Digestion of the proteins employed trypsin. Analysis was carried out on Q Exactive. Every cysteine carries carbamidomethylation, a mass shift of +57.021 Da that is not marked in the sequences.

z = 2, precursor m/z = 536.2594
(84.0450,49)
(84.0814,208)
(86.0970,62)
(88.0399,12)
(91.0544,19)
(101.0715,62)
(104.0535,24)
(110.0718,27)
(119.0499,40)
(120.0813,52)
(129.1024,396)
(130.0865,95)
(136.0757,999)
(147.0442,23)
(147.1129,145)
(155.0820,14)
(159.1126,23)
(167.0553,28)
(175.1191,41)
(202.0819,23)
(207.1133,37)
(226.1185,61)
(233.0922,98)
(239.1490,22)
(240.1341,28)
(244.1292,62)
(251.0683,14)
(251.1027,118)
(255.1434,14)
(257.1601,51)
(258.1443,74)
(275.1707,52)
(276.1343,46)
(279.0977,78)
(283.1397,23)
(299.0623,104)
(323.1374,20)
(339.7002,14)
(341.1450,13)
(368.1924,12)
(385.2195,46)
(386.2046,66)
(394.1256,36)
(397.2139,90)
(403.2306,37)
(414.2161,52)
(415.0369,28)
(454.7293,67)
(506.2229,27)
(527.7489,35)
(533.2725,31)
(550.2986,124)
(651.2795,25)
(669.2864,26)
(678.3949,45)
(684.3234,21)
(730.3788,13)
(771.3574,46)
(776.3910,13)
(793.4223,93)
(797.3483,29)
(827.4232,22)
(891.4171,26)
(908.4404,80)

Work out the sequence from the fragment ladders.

Since the precursor at m/z 536.2594 has charge 2+, its neutral mass is 1070.504 Da.

Start at 19.018 (water plus a proton) and follow the y series from the C-terminus:
y1 147.1129: +128.0951 = K
y2 275.1707: +128.0578 = Q
y3 403.2306: +128.0599 = Q
y4 550.2986: +147.0680 = F
y5 678.3949: +128.0963 = K
y6 793.4223: +115.0274 = D
y7 908.4404: +115.0181 = a gap consistent with D
Subtracting the last y ion from MH+: 163.07 = Y

b ions read from the N-terminal end; the starting point is a proton (1.007):
b2 279.0977: +278.0904 = a gap (could be D + Y, or F + M, or M + M(+15.99), in either order)
b3 394.1256: +115.0279 = D
b5 669.2864: +275.1608 = a gap (could be F + K, in either order)
b6 797.3483: +128.0619 = Q
Taking water and the last b ion from MH+ leaves 256.15 = a gap (could be K + Q, in either order)

Sequence with mass gaps: Y{115.0181}DKFQQK.

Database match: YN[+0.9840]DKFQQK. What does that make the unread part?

115.0181 Da is N[+0.9840], whose residues add up to 115.027.
Its calculated mass is 1070.503 Da, and the precursor gives 1070.504.

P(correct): 99%
Assigned peaks:
136.0757  Y immonium
129.1024  y1-H2O
84.0814  K-NH3 immonium
147.1129  y1
550.2986  y4
251.1027  a2
130.0865  y1-NH3
793.4223  y6
397.2139  y6^2+
908.4404  y7
279.0977  b2
258.1443  y2-NH3
454.7293  y7^2+
386.2046  y3-NH3
244.1292  int. DK
101.0715  Q immonium
275.1707  y2
120.0813  F immonium
257.1601  y2-H2O
84.0450  Q-NH3 immonium
385.2195  y3-H2O
276.1343  int. FQ
678.3949  y5
403.2306  y3
394.1256  b3
527.7489  precursor-NH3^2+
533.2725  y4-NH3
797.3483  b6
506.2229  int. N[+0.9840]DKF
669.2864  b5
891.4171  y7-NH3
651.2795  b5-H2O
339.7002  y5^2+
776.3910  y6-NH3
88.0399  D immonium